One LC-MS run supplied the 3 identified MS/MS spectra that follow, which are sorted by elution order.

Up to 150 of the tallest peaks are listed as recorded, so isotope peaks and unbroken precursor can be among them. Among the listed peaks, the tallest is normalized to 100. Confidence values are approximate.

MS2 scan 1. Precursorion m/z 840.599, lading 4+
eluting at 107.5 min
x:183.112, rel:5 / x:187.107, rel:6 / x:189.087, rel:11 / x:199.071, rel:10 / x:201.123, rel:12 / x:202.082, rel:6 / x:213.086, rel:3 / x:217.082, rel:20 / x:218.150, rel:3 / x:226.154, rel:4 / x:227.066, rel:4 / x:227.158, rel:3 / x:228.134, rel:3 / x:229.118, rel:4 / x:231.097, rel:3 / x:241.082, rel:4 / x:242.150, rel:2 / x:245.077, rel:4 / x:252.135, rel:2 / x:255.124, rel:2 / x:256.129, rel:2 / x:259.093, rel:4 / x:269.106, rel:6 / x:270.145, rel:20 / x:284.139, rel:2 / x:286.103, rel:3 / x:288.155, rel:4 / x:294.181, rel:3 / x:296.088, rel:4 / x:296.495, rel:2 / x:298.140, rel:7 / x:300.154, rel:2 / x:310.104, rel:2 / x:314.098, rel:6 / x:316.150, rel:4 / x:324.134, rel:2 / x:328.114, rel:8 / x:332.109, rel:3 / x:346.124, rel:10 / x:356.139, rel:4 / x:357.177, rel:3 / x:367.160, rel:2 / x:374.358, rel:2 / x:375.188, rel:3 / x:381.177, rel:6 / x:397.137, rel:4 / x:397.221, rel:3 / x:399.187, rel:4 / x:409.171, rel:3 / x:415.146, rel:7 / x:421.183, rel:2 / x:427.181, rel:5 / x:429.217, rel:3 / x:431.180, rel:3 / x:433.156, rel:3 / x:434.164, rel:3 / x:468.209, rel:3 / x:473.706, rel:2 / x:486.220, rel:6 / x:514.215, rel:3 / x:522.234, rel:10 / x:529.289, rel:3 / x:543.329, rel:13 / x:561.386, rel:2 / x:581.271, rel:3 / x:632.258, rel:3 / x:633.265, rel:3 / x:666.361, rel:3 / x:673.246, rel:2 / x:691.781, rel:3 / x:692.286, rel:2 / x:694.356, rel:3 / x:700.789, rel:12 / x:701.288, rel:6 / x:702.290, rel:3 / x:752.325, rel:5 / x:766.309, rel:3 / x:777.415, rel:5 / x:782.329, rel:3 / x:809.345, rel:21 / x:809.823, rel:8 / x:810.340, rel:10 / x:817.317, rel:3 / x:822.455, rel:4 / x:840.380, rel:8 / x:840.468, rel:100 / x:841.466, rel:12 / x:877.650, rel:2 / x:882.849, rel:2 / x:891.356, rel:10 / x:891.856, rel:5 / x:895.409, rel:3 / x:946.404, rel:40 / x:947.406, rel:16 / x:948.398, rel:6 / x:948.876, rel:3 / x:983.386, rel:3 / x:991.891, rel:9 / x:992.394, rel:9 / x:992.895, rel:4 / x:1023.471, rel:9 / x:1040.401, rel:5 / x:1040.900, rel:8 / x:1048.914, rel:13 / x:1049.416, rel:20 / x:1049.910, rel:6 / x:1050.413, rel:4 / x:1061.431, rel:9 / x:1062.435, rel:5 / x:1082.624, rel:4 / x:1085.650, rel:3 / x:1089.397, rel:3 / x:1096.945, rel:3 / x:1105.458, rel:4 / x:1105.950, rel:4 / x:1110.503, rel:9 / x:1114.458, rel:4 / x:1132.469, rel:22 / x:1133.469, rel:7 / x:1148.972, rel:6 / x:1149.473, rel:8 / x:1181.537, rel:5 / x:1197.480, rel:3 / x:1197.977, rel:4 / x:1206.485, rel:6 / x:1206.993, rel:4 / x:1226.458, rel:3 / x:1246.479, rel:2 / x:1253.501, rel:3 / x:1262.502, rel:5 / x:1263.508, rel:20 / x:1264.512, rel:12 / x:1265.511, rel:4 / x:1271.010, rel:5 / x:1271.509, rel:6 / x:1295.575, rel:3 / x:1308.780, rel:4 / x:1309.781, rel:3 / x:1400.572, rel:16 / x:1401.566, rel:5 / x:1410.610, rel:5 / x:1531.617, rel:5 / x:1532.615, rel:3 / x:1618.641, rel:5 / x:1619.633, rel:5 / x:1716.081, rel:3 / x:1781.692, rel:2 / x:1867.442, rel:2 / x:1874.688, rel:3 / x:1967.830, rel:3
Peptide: SSLSEESVEDSINSNYSMHMADHGTETMDR (confidence 98%)
Molecular formula: C133H207N39O57S3; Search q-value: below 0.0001; Source protein: DnaK suppressor protein, putative (CT0312, Q8KFL4)
Labelled peaks: 183.112 internal SL-H2O, 187.107 internal SV, 189.087 internal SE-CO, 199.071 internal SE-H2O, 201.123 internal SL, 202.082 internal NS, 213.086 internal TE-H2O, 217.082 internal SE, 227.066 internal ED-H2O, 228.134 internal IN, 229.118 internal VE, 231.097 internal TE, 241.082 internal EE-H2O, 245.077 internal ED, 259.093 internal EE, 269.106 internal MH, 270.145 b3-H2O, 288.155 b3, 298.140 internal ESV-H2O, 314.098 internal EDS-H2O, 316.150 internal ESV, 328.114 internal SEE-H2O, 332.109 internal EDS, 346.124 internal SEE, 356.139 internal SMH, 357.177 b4-H2O, 375.188 b4, 421.183 y3, 431.180 internal SVED, 433.156 internal SEES, 473.706 y8²⁺, 486.220 b5-H2O, 522.234 y4, 632.258 y11²⁺, 691.781 y12-H2O²⁺, 692.286 y12-H2O²⁺ iso1, 700.789 y12²⁺, 701.288 y12²⁺ iso1, 752.325 y6, 766.309 y13²⁺, 809.345 y7, 809.823 y14²⁺, 882.849 y15-NH3²⁺, 891.356 y15²⁺, 891.856 y15²⁺ iso1, 946.404 y8, 947.406 y8 iso1, 983.386 y17-NH3²⁺, 991.891 y17²⁺, 992.394 y17²⁺ iso1, 992.895 y17²⁺ iso2, 1040.401 y18-NH3²⁺, 1040.900 y18-NH3²⁺ iso1, 1048.914 y18²⁺, 1049.416 y18²⁺ iso1, 1049.910 y18²⁺ iso2, 1050.413 y18²⁺ iso3, 1061.431 y9, 1062.435 y9 iso1, 1096.945 y19-NH3²⁺, 1105.458 y19²⁺, 1105.950 y19²⁺ iso1, 1114.458 b20²⁺, 1132.469 y10, 1133.469 y10 iso1, 1148.972 y20²⁺, 1149.473 y20²⁺ iso1, 1197.480 y21-H2O²⁺, 1197.977 y21-H2O²⁺ iso1, 1206.485 y21²⁺, 1206.993 y21²⁺ iso1, 1246.479 y11-NH3, 1262.502 y22-NH3²⁺, 1263.508 y11, 1264.512 y11 iso1, 1265.511 y11 iso2, 1271.010 y22²⁺, 1271.509 y22²⁺ iso1, 1400.572 y12, 1401.566 y12 iso1, 1531.617 y13, 1532.615 y13 iso1, 1618.641 y14, 1619.633 y14 iso1, 1781.692 y15

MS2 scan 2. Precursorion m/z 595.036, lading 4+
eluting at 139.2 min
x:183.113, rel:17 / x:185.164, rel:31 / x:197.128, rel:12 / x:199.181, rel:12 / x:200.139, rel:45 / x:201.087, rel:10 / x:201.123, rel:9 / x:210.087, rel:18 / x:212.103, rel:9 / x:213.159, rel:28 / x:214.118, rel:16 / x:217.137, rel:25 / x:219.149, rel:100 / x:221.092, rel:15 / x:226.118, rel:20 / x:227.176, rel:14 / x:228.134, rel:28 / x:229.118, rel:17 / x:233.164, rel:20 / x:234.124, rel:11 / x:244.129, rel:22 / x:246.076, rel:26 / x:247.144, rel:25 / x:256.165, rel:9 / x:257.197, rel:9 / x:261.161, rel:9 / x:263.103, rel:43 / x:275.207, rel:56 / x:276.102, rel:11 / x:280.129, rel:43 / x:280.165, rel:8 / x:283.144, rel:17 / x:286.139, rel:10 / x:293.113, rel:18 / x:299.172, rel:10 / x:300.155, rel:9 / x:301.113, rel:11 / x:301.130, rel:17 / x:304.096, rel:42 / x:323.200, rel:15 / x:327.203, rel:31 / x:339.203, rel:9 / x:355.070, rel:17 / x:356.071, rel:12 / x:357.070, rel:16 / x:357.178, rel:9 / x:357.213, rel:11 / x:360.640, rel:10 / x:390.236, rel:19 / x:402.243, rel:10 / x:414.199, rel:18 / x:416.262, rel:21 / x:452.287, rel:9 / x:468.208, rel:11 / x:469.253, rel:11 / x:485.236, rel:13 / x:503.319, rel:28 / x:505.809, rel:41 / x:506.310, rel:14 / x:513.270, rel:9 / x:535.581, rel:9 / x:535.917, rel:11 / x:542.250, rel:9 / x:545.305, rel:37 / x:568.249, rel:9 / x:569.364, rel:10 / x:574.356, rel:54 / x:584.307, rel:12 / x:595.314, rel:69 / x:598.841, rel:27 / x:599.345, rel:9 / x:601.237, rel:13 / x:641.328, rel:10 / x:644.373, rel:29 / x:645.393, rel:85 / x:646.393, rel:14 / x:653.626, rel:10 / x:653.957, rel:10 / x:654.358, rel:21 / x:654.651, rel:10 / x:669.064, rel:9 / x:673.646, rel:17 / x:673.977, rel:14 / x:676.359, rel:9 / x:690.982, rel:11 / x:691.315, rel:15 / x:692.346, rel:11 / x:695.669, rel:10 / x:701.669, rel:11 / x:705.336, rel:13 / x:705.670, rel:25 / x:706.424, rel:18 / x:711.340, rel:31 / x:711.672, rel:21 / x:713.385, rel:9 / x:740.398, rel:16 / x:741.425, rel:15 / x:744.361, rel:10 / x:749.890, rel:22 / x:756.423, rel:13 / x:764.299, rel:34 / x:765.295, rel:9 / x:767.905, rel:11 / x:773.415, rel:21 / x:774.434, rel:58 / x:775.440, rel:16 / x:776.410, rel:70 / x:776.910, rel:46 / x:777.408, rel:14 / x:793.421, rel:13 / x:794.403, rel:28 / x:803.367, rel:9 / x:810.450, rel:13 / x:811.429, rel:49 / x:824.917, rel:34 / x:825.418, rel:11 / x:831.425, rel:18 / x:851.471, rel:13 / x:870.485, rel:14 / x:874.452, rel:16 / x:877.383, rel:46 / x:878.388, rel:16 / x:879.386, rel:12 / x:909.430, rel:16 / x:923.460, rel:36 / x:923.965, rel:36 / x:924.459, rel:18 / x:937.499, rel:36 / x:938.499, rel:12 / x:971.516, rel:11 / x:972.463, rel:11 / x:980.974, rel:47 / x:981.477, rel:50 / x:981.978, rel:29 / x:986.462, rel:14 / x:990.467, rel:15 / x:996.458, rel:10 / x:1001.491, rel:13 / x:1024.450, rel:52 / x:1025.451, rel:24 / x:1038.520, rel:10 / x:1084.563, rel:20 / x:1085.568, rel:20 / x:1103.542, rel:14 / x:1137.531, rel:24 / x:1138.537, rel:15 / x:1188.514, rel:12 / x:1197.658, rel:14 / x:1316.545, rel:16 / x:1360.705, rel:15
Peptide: DGMIDGQYHYLFYEAALDKK (confidence 99%)
Molecular formula: C109H157N25O33S; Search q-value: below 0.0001; Source protein: Uncharacterized protein (CT1900, Q8KB89)
Labelled peaks: 256.165 internal AAL, 257.197 y2-H2O, 275.207 y2, 276.102 a3, 286.139 internal IDG, 300.155 internal ALD, 301.113 internal DGQ, 304.096 b3, 323.200 y6²⁺, 357.213 internal LDK, 390.236 y3, 414.199 internal IDGQ, 469.253 y8²⁺, 503.319 y4, 574.356 y5, 645.393 y6, 646.393 y6 iso1, 756.423 y7-H2O, 774.434 y7, 775.440 y7 iso1, 923.460 y15²⁺, 923.965 y15²⁺ iso1, 924.459 y15²⁺ iso2, 937.499 y8, 938.499 y8 iso1, 972.463 y16-NH3²⁺, 980.974 y16²⁺, 981.477 y16²⁺ iso1, 981.978 y16²⁺ iso2, 1084.563 y9, 1085.568 y9 iso1, 1197.658 y10, 1360.705 y11

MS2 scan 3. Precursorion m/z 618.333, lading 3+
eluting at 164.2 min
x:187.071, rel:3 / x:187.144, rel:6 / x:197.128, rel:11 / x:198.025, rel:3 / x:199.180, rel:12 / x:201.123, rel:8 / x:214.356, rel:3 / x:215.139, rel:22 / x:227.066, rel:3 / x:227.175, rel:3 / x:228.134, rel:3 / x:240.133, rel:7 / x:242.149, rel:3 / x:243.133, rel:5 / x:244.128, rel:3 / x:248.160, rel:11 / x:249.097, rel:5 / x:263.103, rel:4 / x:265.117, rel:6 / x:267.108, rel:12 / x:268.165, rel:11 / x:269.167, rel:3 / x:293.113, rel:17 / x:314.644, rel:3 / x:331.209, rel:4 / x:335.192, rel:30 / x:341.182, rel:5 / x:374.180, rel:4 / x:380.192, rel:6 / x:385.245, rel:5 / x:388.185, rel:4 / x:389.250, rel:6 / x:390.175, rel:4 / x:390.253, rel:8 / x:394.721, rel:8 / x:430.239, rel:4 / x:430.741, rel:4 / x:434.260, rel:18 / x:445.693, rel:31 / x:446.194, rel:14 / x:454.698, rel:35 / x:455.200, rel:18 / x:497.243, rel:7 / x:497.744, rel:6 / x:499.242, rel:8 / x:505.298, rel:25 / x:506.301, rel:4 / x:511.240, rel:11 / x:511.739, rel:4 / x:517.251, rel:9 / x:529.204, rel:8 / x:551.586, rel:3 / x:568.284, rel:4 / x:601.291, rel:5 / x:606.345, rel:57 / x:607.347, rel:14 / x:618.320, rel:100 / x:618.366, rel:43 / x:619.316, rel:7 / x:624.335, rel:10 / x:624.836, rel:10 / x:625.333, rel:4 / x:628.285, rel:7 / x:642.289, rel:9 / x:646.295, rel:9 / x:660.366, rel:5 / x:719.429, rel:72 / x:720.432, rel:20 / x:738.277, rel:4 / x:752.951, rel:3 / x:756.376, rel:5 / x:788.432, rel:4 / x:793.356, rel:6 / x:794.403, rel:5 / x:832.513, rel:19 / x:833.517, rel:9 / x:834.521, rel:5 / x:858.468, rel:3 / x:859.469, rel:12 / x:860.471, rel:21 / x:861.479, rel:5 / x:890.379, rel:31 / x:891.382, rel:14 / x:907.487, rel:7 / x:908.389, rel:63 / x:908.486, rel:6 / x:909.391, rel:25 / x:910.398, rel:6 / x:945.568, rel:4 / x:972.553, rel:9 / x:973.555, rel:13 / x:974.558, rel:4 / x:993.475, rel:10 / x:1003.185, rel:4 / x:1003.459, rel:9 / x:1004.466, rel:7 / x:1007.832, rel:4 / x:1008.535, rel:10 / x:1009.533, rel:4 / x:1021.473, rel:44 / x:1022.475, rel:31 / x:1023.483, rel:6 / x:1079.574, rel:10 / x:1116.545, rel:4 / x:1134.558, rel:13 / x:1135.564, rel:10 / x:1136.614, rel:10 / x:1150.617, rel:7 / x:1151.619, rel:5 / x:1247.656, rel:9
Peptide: EHLHEFDIIITAVSTK (confidence 99%)
Molecular formula: C84H133N21O26; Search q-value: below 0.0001; Source protein: Glutamyl-tRNA reductase (hemA, Q93ST4)
Labelled peaks: 187.144 internal IT-CO, 197.128 internal IT-H2O, 199.180 internal II-CO, 215.139 internal IT, 227.175 internal II, 248.160 y2, 249.097 b2-H2O, 263.103 internal FD, 267.108 b2, 314.644 b5-H2O²⁺, 335.192 y3, 380.192 b3, 385.245 internal ITAV, 434.260 y4, 445.693 b7-H2O²⁺, 446.194 b7-H2O²⁺ iso1, 454.698 b7²⁺, 455.200 b7²⁺ iso1, 499.242 b4-H2O, 505.298 y5, 506.301 y5 iso1, 511.240 b8²⁺, 511.739 b8²⁺ iso1, 517.251 b4, 529.204 internal HEFD, 606.345 y6, 607.347 y6 iso1, 628.285 b5-H2O, 646.295 b5, 719.429 y7, 720.432 y7 iso1, 793.356 b6, 832.513 y8, 833.517 y8 iso1, 834.521 y8 iso2, 890.379 b7-H2O, 891.382 b7-H2O iso1, 908.389 b7, 909.391 b7 iso1, 910.398 b7 iso2, 993.475 a8, 1003.459 b8-H2O, 1004.466 b8-H2O iso1, 1021.473 b8, 1022.475 b8 iso1, 1023.483 b8 iso2, 1116.545 b9-H2O, 1134.558 b9, 1135.564 b9 iso1

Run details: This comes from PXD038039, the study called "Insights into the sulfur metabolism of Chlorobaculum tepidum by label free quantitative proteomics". Biological source: Chlorobaculum tepidum TLS. Lysis in S-TRAP buffer, TCEP/IAA, S-TRAP digestion, C18 desalting; nanoLC (C18, 45 min gradient for globules, 180 min for cells) on Orbitrap Fusion Lumos, DDA, HCD. Digested with trypsin. The fragmentation method was HCD.